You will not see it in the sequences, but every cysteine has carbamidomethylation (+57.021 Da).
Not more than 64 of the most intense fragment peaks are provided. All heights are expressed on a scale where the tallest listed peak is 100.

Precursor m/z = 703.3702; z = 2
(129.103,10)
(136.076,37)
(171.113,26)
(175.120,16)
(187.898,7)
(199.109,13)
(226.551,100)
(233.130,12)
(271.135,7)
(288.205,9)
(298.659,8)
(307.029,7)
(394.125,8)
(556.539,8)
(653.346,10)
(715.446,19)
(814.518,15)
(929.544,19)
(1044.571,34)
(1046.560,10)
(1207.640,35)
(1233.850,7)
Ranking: {"TPYDDVNTVLIR": "99%"}
PTMs: none; Elemental formula: C62H100N16O21; Theoretical neutral mass: 1404.7249 Da; Precursor mass error: +0.7 ppm; Cleavages seen: 7 of 11; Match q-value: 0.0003
Fragment annotation:
ion	m/z
y1 +R	175.120
y2 +I	288.205
y6	715.446
y7 +V	814.518
y8 +D	929.544
y9 +D	1044.571
y10 +Y	1207.640
b2 +TP	199.109
a2	171.113
YDD internal	394.125
imm Y	136.076

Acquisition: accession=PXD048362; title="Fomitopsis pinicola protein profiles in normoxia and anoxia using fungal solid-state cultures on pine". Derived from Fomitopsis pinicola. Proteolysis: trypsin. Source instrument: Orbitrap Exploris 480.